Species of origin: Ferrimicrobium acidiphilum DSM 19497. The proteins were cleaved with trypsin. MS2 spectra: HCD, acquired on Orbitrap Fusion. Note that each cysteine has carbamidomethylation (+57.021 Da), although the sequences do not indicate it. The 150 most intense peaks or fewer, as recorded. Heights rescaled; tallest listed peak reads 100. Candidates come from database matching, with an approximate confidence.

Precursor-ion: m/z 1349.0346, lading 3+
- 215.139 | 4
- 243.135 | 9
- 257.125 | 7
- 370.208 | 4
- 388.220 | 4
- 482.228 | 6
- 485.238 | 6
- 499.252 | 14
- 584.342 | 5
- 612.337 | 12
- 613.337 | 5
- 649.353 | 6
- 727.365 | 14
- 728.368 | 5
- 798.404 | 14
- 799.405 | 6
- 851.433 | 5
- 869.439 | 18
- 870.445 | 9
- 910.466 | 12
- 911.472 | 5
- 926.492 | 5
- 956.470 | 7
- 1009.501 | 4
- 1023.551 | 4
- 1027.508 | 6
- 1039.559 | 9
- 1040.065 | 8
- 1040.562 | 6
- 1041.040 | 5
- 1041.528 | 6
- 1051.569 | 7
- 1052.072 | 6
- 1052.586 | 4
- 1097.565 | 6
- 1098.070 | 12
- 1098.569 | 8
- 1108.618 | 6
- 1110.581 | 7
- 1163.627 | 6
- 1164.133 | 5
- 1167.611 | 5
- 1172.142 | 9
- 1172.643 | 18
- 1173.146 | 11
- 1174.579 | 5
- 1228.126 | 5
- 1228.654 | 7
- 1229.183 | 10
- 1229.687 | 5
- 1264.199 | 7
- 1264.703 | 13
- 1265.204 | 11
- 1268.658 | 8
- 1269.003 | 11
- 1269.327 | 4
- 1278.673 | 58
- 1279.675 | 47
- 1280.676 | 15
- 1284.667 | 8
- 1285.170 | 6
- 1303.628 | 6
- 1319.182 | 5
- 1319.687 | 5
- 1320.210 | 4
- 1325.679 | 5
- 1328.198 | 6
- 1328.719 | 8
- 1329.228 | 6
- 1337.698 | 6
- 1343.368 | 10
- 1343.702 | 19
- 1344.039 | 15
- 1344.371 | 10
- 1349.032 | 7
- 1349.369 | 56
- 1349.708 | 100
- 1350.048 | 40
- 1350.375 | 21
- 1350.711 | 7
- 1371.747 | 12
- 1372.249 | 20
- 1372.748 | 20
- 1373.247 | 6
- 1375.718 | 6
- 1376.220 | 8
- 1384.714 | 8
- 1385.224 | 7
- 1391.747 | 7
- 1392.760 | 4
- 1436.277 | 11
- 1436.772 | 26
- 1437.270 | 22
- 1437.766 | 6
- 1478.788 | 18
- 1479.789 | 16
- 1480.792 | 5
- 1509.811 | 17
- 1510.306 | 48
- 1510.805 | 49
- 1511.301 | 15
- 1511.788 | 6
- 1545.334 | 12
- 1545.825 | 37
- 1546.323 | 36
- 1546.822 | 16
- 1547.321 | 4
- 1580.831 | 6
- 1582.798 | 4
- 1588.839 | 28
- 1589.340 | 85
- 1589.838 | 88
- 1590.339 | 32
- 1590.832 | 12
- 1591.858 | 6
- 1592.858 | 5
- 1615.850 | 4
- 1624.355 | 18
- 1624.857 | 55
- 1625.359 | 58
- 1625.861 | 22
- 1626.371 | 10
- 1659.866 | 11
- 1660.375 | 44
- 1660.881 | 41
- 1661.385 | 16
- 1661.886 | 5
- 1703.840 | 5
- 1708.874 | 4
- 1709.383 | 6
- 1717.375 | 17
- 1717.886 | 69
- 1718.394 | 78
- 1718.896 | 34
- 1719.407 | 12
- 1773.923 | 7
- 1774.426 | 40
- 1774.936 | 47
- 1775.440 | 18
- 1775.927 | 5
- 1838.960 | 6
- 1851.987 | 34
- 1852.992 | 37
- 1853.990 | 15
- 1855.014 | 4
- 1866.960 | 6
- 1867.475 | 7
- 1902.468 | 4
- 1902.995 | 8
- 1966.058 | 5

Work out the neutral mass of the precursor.
4044.082 Da, from (m/z − 1.00728) × 3.

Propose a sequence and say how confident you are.
LEAGQLDAASAFESQAIQLHLPYISLPASINFGSSSLAK (almost certain)

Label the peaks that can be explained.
{"649.353": "y7", "910.466": "y9", "1023.551": "y10", "1110.581": "y11", "1278.673": "y13", "1391.747": "y14", "1478.788": "y15", "1591.858": "y16", "1851.987": "y18", "926.492": "y18^2", "1051.569": "y20^2", "1172.142": "y22^2", "1264.199": "y24^2", "1371.747": "y26^2", "1436.277": "y27^2", "1509.811": "y28^2", "1545.334": "y29^2", "1588.839": "y30^2", "1624.355": "y31^2", "1659.866": "y32^2", "1717.375": "y33^2", "1773.923": "y34^2", "243.135": "b2", "499.252": "b5", "612.337": "b6", "727.365": "b7", "798.404": "b8", "869.439": "b9", "956.470": "b10", "1027.508": "b11", "1174.579": "b12", "1303.628": "b13", "1097.565": "b21^2", "1615.850": "y31-17^2", "1708.874": "y33-17^2", "482.228": "b5-17", "851.433": "b9-18", "1009.501": "b11-18", "1375.718": "b26-17^2", "215.139": "a2", "584.342": "a6", "1343.368": "precursor-17^3", "1349.032": "precursor^3", "257.125": "AGQ internal", "370.208": "AGQL internal", "613.337": "b6 13C", "728.368": "b7 13C", "799.405": "b8 13C", "870.445": "b9 13C", "911.472": "y9 13C", "1052.072": "y20^2 13C", "1098.070": "b21^2 13C", "1098.569": "b21^2 13C2", "1172.643": "y22^2 13C", "1173.146": "y22^2 13C2", "1264.703": "y24^2 13C", "1265.204": "y24^2 13C2", "1279.675": "y13 13C", "1280.676": "y13 13C2", "1343.702": "precursor-17^3 13C", "1344.039": "precursor-17^3 13C2", "1344.371": "precursor-17^3 13C3", "1372.249": "y26^2 13C", "1372.748": "y26^2 13C2", "1373.247": "y26^2 13C3", "1376.220": "b26-17^2 13C", "1392.760": "y14 13C", "1436.772": "y27^2 13C", "1437.270": "y27^2 13C2", "1437.766": "y27^2 13C3", "1479.789": "y15 13C", "1480.792": "y15 13C2", "1510.306": "y28^2 13C", "1510.805": "y28^2 13C2", "1511.301": "y28^2 13C3", "1545.825": "y29^2 13C", "1546.323": "y29^2 13C2", "1546.822": "y29^2 13C3", "1589.340": "y30^2 13C", "1589.838": "y30^2 13C2", "1590.339": "y30^2 13C3", "1592.858": "y16 13C", "1624.857": "y31^2 13C", "1625.359": "y31^2 13C2", "1625.861": "y31^2 13C3", "1709.383": "y33-17^2 13C", "1852.992": "y18 13C", "1853.990": "y18 13C2"}

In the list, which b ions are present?
b2, b5, b6, b7, b8, b9, b10, b11, b12, b13 and b21.

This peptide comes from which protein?
Molybdate ABC transporter periplasmic substrate-binding protein (FEAC_29540, A0A0D8FQA8), residues 195 to 233.